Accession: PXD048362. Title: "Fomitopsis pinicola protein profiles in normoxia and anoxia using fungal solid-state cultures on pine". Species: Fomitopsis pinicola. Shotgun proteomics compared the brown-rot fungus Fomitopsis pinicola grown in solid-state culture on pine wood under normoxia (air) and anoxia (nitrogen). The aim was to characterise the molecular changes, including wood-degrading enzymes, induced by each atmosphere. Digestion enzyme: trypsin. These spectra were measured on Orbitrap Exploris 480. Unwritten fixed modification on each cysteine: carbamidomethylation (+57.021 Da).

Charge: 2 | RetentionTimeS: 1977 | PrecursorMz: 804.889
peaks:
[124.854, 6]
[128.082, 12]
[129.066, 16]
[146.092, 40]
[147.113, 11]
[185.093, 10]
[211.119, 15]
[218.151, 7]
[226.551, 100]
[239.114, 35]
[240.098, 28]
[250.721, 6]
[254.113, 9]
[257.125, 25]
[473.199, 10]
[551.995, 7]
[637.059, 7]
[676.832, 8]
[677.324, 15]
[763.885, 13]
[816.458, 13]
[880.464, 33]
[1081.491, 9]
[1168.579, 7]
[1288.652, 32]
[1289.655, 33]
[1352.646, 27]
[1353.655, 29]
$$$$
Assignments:
147.113: y1
218.151: y2
239.114: b2-H2O
240.098: b2-NH3
257.125: b2
473.199: int. PSSSN
676.832: y13++
880.464: y8
1168.579: y11
1288.652: y13-CH4SO
1289.655: y13-CH4SO 13C
1352.646: y13
1353.655: y13 13C
Possible sequences: {"QQPSSSNPYAAM[Oxidation]LAK": "90%"}
Molecular formula: C68H109N19O24S
Monoisotopic mass: 1607.7614 Da
Matched intensity: 51%
Order not shown by the fragments: P3-S4, S5-N7, P8-L13